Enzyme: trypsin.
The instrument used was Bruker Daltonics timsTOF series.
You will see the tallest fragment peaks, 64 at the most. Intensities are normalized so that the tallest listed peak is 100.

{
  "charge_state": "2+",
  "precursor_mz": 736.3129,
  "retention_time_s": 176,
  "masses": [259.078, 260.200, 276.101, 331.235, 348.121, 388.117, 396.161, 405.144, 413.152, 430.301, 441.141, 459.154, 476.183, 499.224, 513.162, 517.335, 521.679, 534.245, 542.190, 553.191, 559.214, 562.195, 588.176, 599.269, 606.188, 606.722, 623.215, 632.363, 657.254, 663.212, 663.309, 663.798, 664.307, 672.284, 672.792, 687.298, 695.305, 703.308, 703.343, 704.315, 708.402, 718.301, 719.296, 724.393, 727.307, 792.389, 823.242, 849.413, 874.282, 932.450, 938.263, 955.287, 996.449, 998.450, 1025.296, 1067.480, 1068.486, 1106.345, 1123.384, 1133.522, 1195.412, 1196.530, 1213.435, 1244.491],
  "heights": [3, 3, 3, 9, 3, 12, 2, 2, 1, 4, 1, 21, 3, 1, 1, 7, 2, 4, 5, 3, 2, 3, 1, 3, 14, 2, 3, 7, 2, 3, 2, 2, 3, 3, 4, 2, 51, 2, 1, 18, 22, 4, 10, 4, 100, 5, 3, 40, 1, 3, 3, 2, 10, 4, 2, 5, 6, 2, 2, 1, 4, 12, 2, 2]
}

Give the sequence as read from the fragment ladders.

With m/z 736.3129 and charge 2+, the precursor has a neutral mass of 1470.611 Da.

Stepping through the y ions from the C-terminus, beginning from water plus a proton (19.018):
y2 260.200: +241.182 = possibly K + L/I (order not shown)
y3 331.235: +71.035 = A
y4 430.301: +99.066 = V
y5 517.335: +87.034 = S
y6 632.363: +115.028 = D
y7 792.389: +160.026 = C(+57.02)
y8 849.413: +57.024 = G
y9 996.449: +147.036 = M(+15.99)
y10 1067.480: +71.031 = A
y11 1196.530: +129.050 = E
How far from the last y ion to MH+? 275.09 = possibly M(+15.99) + Q (order not shown)

b ladder from the N-terminus, baseline proton = 1.007:
b2 276.101: +275.094 = possibly M(+15.99) + Q (order not shown)
b3 405.144: +129.043 = E
b4 476.183: +71.039 = A
b5 623.215: +147.032 = M(+15.99)
b ion 955.287: +332.072 = a gap, not read here

Reading, N- to C-terminus: (275.094 Da)EAM[Oxidation]GC[Carbamidomethyl]DSVA(241.182 Da) (unresolved stretches are given as masses).

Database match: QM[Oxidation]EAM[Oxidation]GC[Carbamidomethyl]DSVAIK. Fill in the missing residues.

The gap of 275.094 is QM[Oxidation], calculated 275.094.
The gap of 241.182 is IK, calculated 241.179.
Total: 1470.615 Da calculated, 1470.611 Da from the precursor.

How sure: 0.99
Peak assignments: b2-17 (259.078) | y2 (260.200) | b2 (276.101) | y3 (331.235) | internal M[Oxidation]EA (348.121) | b3-17 (388.117) | b3 (405.144) | y4 (430.301) | b4-17 (459.154) | b4 (476.183) | y5 (517.335) | y10^2 (534.245) | b5-64 (559.214) | b5-17 (606.188) | b5 (623.215) | y6 (632.363) | b6-17 (663.212) | y12^2 (672.284) | y12^2+i (672.792) | parent-64^2 (704.315) | parent-18^2 (727.307) | y7 (792.389) | b7-17 (823.242) | y8 (849.413) | y9-64 (932.450) | b8-17 (938.263) | b8 (955.287) | y9 (996.449) | b9-17 (1025.296) | y10 (1067.480) | b10-18 (1123.384) | b11-17 (1195.412) | y11 (1196.530)